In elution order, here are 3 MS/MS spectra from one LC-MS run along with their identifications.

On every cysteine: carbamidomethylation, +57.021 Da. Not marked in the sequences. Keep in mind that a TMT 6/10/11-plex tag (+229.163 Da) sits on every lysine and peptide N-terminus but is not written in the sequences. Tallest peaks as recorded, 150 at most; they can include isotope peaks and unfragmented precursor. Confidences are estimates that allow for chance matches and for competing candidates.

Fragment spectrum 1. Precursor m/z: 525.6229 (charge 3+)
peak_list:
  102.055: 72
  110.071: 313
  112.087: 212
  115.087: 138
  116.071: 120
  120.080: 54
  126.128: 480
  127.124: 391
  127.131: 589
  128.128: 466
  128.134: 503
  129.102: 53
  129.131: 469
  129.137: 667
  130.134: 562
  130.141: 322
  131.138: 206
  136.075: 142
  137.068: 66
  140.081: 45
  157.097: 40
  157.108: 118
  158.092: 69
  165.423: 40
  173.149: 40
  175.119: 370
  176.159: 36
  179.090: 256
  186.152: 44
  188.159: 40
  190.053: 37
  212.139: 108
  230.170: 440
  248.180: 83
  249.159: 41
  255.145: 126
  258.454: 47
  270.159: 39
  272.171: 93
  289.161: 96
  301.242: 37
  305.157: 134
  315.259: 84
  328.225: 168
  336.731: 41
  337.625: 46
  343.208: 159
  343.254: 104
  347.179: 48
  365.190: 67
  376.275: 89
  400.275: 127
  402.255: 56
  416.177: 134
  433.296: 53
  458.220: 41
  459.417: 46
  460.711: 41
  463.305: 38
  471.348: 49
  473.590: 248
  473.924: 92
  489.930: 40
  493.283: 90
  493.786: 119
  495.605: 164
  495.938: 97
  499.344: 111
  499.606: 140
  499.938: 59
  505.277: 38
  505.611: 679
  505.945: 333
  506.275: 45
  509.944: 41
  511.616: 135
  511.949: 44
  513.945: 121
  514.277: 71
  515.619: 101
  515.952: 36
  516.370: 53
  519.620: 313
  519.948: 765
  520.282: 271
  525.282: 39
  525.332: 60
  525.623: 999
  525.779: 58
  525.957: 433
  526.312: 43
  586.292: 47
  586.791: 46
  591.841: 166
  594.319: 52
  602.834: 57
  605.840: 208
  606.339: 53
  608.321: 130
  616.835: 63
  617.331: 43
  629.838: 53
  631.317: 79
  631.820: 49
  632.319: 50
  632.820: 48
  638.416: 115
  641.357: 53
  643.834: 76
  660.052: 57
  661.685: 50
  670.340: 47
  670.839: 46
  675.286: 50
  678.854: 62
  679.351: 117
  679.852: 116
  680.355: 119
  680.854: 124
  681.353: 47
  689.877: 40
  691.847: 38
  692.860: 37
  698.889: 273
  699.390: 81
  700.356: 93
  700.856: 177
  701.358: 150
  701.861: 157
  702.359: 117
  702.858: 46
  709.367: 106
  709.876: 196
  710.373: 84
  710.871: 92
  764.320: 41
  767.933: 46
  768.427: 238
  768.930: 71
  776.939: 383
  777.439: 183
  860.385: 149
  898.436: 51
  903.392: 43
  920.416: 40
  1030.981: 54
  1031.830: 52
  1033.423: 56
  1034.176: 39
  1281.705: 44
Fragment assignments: 175.119: y1 | 272.171: y2 | 343.208: y3 | 920.416: y9 | 460.711: y9^2 | 343.254: b1 | 400.275: b2 | 499.344: b3 | 328.225: b4^2 | 616.835: b10^2 | 157.108: y1-18 | 158.092: y1-17 | 255.145: y2-17 | 903.392: y9-17 | 638.416: b4-17 | 608.321: b10-17^2 | 643.834: b11-17^2 | 315.259: a1 | 471.348: a3 | 519.620: precursor-18^3 | 519.948: precursor-17^3 | 525.623: precursor^3 | 112.087: immonium R-17 | 230.170: intact tag | 126.128: reporter ion | 127.124: reporter ion | 127.131: reporter ion | 128.128: reporter ion | 128.134: reporter ion | 129.131: reporter ion | 129.137: reporter ion | 130.134: reporter ion | 130.141: reporter ion | 131.138: reporter ion | 520.282: precursor-17^3 isotope | 525.957: precursor^3 isotope
Call: LGVRPSQGGEAPR, carrying a sodium ion in place of a proton (+21.982 Da) at an undetermined site, probability 0.90
Source protein: Fibronectin (Fn1, P11276)
Taxon: Mus musculus
Precursor neutral mass: 1573.847 Da

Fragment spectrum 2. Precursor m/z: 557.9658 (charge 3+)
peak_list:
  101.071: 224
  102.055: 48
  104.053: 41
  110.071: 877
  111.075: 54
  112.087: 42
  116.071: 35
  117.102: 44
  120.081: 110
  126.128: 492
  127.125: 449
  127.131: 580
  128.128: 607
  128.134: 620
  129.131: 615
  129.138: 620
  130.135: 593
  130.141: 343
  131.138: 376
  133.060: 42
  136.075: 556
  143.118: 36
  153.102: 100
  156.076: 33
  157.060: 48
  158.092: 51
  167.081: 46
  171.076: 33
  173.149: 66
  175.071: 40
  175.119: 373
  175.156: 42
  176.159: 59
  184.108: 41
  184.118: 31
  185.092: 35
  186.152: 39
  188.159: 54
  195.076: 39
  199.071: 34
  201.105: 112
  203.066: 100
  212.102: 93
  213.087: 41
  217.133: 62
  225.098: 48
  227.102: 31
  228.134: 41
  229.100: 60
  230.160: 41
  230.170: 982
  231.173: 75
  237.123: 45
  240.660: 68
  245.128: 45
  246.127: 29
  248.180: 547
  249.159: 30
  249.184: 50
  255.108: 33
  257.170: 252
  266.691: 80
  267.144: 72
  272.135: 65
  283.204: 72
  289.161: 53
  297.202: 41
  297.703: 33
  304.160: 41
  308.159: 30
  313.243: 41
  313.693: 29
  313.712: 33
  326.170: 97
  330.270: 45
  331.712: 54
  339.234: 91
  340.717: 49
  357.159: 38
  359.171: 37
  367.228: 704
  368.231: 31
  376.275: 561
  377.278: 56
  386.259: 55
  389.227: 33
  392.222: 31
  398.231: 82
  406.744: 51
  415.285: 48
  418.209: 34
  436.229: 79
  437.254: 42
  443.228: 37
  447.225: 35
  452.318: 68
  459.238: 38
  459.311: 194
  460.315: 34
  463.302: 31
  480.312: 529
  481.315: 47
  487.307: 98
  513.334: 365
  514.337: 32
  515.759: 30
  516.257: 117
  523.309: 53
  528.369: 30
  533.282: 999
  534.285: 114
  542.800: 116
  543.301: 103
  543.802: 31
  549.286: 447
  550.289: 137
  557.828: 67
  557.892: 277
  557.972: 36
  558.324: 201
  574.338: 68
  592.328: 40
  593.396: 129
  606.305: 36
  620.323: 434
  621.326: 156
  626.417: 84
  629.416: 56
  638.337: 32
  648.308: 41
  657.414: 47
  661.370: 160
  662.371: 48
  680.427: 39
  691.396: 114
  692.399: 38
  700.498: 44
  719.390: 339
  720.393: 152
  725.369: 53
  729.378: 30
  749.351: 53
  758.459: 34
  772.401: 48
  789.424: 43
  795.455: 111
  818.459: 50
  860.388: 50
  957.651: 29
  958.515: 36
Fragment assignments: 376.275: y1 | 523.309: y2 | 638.337: y3 | 725.369: y4 | 549.286: b3 | 620.323: b4 | 719.390: b5 | 818.459: b6 | 459.311: y2-64 | 574.338: y3-64 | 661.370: y4-64 | 789.424: y5-64 | 418.209: y5-18^2 | 592.328: a4 | 691.396: a5 | 101.071: immonium Q | 104.053: immonium M | 120.081: immonium F | 230.170: intact tag | 126.128: reporter ion | 127.125: reporter ion | 127.131: reporter ion | 128.128: reporter ion | 128.134: reporter ion | 129.131: reporter ion | 129.138: reporter ion | 130.135: reporter ion | 130.141: reporter ion | 131.138: reporter ion | 231.173: intact tag isotope | 377.278: y1 isotope | 460.315: y2-64 isotope | 550.289: b3 isotope | 621.326: b4 isotope | 662.371: y4-64 isotope | 692.399: a5 isotope | 720.393: b5 isotope
Call: FGDAVVQSDM[Oxidation]K selected as M+1, probability 0.99
Precursor neutral mass: 1670.876 Da (M+1 peak)

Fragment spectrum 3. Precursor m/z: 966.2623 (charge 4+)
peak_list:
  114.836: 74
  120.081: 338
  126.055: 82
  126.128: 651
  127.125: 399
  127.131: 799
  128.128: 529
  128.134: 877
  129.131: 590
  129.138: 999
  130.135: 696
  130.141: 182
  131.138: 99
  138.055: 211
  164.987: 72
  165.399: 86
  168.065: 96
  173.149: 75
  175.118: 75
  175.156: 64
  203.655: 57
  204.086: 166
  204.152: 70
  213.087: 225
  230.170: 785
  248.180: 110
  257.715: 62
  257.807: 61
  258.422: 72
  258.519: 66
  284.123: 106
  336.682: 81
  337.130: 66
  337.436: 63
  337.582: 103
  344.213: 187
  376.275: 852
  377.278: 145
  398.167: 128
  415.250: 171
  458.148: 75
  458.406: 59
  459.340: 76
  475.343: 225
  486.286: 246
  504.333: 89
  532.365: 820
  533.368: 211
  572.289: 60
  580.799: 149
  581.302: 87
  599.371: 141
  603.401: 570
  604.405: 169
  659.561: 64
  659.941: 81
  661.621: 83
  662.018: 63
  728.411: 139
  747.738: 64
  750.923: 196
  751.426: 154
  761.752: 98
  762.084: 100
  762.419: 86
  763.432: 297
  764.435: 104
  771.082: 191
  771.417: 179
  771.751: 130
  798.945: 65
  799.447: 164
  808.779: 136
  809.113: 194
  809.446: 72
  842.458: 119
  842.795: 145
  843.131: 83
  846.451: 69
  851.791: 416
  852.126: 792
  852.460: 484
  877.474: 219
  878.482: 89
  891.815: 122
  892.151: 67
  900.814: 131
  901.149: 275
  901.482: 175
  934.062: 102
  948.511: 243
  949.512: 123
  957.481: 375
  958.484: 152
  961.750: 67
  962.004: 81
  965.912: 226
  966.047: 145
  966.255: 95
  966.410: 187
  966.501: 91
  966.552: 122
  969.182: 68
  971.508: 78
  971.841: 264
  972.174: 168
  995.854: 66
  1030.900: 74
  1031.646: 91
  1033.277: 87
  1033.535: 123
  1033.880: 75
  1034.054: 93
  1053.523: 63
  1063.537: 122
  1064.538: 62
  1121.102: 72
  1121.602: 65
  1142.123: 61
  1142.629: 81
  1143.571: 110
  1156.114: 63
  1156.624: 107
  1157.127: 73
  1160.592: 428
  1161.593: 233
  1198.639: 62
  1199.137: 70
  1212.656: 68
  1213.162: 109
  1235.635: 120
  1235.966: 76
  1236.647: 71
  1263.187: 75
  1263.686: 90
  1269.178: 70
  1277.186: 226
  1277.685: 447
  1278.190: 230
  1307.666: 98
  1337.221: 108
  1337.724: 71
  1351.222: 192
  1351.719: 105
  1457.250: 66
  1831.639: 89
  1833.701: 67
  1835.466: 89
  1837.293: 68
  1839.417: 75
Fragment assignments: 376.275: y1 | 475.343: y2 | 532.365: y3 | 603.401: y4 | 763.432: y5 | 877.474: y6 | 948.511: y7 | 1063.537: y8 | 1160.592: y9 | 580.799: y9^2 | 1307.666: y10 | 344.213: b1 | 415.250: b2 | 486.286: b3 | 599.371: b4 | 728.411: b5 | 842.458: b6 | 957.481: b7 | 750.923: b10^2 | 799.447: b11^2 | 1156.114: b18^2 | 771.082: b18^3 | 1212.656: b19^2 | 808.779: b19^3 | 1277.186: b20^2 | 851.791: b20^3 | 900.814: b21^3 | 971.508: b23^3 | 572.289: y9-17^2 | 213.087: internal-PD | 284.123: internal-PDA | 398.167: internal-PDAN | 120.081: immonium F | 230.170: intact tag | 126.128: reporter ion | 127.125: reporter ion | 127.131: reporter ion | 128.128: reporter ion | 128.134: reporter ion | 129.131: reporter ion | 129.138: reporter ion | 130.135: reporter ion | 130.141: reporter ion | 131.138: reporter ion | 377.278: y1 isotope | 533.368: y3 isotope | 581.302: y9^2 isotope | 604.405: y4 isotope | 751.426: b10^2 isotope | 764.435: y5 isotope | 771.417: b18^3 isotope | 771.751: b18^3 2nd isotope | 809.113: b19^3 isotope | 809.446: b19^3 2nd isotope | 852.126: b20^3 isotope | 852.460: b20^3 2nd isotope | 878.482: y6 isotope | 901.149: b21^3 isotope | 901.482: b21^3 2nd isotope | 949.512: y7 isotope | 958.484: b7 isotope | 971.841: b23^3 isotope | 972.174: b23^3 2nd isotope | 1064.538: y8 isotope | 1156.624: b18^2 isotope | 1157.127: b18^2 2nd isotope | 1161.593: y9 isotope | 1213.162: b19^2 isotope | 1277.685: b20^2 isotope | 1278.190: b20^2 2nd isotope
Call: NAAIENDSVKPTRPSSNAIEFPDANCAGVK selected as M+2, probability 0.95; NAAIENDSVKPTRPSSN[Deamidated]AIEFPDANCAGVK selected as M+1, probability 0.05
A deamidated peptide is hard to tell from a heavier isotope of the unmodified one.
Precursor neutral mass: 3861.020 Da (M+2 peak)

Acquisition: The sample originates from Mus musculus. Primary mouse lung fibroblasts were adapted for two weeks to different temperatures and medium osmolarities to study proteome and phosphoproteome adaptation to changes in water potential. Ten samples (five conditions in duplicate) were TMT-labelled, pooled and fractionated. Sample conditions: material: primary lung fibroblasts; tmt channels: control, hypoosmotic, hyperosmotic, low temperature, high temperature (duplicates) mixed in one run. The enzyme used for digestion was trypsin. Instrument used: Q Exactive. Fragmentation used: HCD.